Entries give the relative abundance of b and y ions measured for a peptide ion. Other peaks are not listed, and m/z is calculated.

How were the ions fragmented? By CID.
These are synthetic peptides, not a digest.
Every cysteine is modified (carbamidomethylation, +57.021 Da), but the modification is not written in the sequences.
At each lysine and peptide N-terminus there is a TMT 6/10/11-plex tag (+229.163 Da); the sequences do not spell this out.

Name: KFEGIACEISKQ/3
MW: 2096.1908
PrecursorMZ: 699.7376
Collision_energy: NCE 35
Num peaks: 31
294.218 48 b1^2+
367.752 48 b2^2+
417.250 16 y5^2+
432.273 451 b3^2+
460.784 500 b4^2+
497.265 16 y6^2+
504.334 306 y2
517.326 773 b5^2+
552.845 532 b6^2+
587.428 387 b1
591.366 999 y3
617.837 16 y9^2+
632.860 838 b7^2+
682.358 32 y10^2+
704.450 161 y4
734.497 48 b2
753.923 838 b9^2+
797.439 322 b10^2+
833.493 274 y5
863.539 81 b3
920.561 97 b4
976.068 209 b11^2+
993.524 338 y6
1033.645 161 b5
1064.561 274 y7
1104.682 161 b6
1177.645 16 y8
1234.666 97 y9
1264.712 16 b7
1393.755 32 b8
1506.839 16 b9

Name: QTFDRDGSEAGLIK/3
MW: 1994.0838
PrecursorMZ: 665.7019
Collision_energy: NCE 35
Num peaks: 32
330.236 56 y4^2+
358.229 112 b1
376.276 326 y1
430.276 22 y6^2+
439.240 67 b5^2+
459.276 34 b2
489.360 326 y2
496.754 337 b6^2+
502.303 11 y8^2+
525.264 56 b7^2+
559.816 90 y9^2+
568.780 56 b8^2+
602.444 101 y3
606.345 101 b3
633.302 651 b9^2+
637.867 999 y10^2+
659.465 303 y4
695.380 34 y11^2+
697.331 191 b11^2+
721.372 427 b4
730.502 348 y5
753.873 191 b12^2+
768.915 34 y12^2+
810.415 258 b13^2+
819.438 449 y13^2+
859.545 45 y6
877.473 79 b5
946.577 22 y7
992.500 45 b6
1003.599 157 y8
1118.625 56 y9
1265.596 22 b9

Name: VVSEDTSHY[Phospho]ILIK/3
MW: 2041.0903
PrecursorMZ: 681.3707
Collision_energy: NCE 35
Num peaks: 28
301.726 30 y3^2+
329.239 70 b1
358.268 20 y4^2+
376.276 709 y1
428.307 60 b2
479.782 20 y5^2+
489.360 669 y2
515.339 60 b3
542.777 320 b8^2+
548.312 380 y6^2+
591.828 110 y7^2+
602.444 699 y3
642.352 629 y8^2+
644.382 240 b4
664.292 999 b9^2+
699.865 50 y9^2+
715.528 639 y4
720.834 949 b10^2+
759.409 500 b5
764.387 40 y10^2+
777.376 789 b11^2+
807.903 40 y11^2+
833.918 200 b12^2+
857.437 100 y12^2+
860.456 180 b6
947.488 290 b7
958.558 300 y5
1084.547 20 b8

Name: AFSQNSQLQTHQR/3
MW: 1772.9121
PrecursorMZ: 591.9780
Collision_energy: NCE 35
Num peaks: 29
175.119 32 y1
220.622 32 y3^2+
271.146 32 y4^2+
301.207 54 b1
303.178 301 y2
335.175 32 y5^2+
391.717 129 y6^2+
440.236 354 y3
448.276 311 b2
455.746 43 y7^2+
499.262 204 y8^2+
535.308 279 b3
541.284 687 y4
556.284 204 y9^2+
663.366 644 b4
669.343 999 y5
736.378 226 b11^2+
737.363 64 y12^2+
777.409 387 b5
782.427 806 y6
800.407 354 b12^2+
864.441 172 b6
910.485 215 y7
992.500 301 b7
997.517 97 y8
1105.584 107 b8
1111.560 32 y9
1233.642 43 b9
1334.690 32 b10

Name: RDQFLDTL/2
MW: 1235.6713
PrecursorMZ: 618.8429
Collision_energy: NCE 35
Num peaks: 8
388.716 20 b4^2+
445.258 50 b5^2+
501.298 60 b2
502.772 999 b6^2+
553.296 120 b7^2+
736.388 20 y6
889.509 10 b5
1004.536 10 b6

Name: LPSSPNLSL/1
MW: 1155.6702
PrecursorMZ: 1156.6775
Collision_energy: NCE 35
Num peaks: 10
343.254 80 b1
440.307 20 b2
527.339 70 b3
543.314 180 y5
614.371 300 b4
630.346 80 y6
814.430 999 y8
825.467 150 b6
938.551 460 b7
1025.583 400 b8

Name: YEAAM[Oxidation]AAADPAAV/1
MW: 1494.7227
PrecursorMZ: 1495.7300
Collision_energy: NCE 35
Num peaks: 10
522.276 50 b2
593.313 50 b3
664.350 100 b4
811.386 60 b5
882.423 90 b6
953.460 130 b7
1024.497 130 b8
1139.524 999 b9
1307.614 90 b11
1378.651 120 b12

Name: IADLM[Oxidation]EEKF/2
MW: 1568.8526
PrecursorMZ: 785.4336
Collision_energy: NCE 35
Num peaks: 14
343.254 140 b1
414.291 110 b2
523.344 240 y2
529.318 999 b3
614.310 20 y8^2+
642.402 120 b4
652.387 170 y3
702.894 370 b8^2+
918.480 90 b6
928.465 60 y5
1041.549 470 y6
1047.523 150 b7
1156.576 80 y7
1227.613 180 y8

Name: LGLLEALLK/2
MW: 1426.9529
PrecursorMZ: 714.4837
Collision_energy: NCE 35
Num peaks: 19
343.254 350 b1
376.276 979 y1
400.276 420 b2
401.765 30 y5^2+
489.360 589 y2
513.360 839 b3
514.849 180 y7^2+
543.360 70 y8^2+
602.444 549 y3
626.444 609 b4
673.481 999 y4
755.486 939 b5
802.524 679 y5
826.524 609 b6
915.608 779 y6
939.608 719 b7
1028.692 270 y7
1052.692 649 b8
1085.713 709 y8

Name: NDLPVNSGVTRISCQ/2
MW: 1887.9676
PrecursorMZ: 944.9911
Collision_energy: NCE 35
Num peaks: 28
344.213 67 b1
459.240 999 b2
507.223 11 y4
572.324 359 b3
610.806 22 y11^2+
659.333 45 y12^2+
663.324 45 y5
669.377 101 b4
691.883 123 b11^2+
748.425 157 b12^2+
764.372 45 y6
768.445 135 b5
773.388 112 y14^2+
791.941 101 b13^2+
863.440 146 y7
871.956 438 b14^2+
882.488 135 b6
920.462 101 y8
969.520 45 b7
1007.494 90 y9
1026.542 34 b8
1121.537 101 y10
1125.610 56 b9
1220.605 34 y11
1226.658 22 b10
1317.658 685 y12
1430.742 741 y13
1545.769 67 y14

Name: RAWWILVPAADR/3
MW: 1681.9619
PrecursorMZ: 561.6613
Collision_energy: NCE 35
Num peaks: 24
175.119 80 y1
265.140 90 y5^2+
314.674 10 y6^2+
322.198 10 b3^2+
361.183 20 y3
415.237 120 b4^2+
432.220 40 y4
457.308 100 b2
471.779 270 b5^2+
520.798 20 y9^2+
528.321 559 b6^2+
529.273 999 y5
577.855 569 b7^2+
626.382 30 b8^2+
628.341 120 y6
661.900 60 b9^2+
697.419 30 b10^2+
741.425 160 y7
754.932 480 b11^2+
829.467 30 b4
854.509 30 y8
942.551 50 b5
1055.635 60 b6
1154.704 60 b7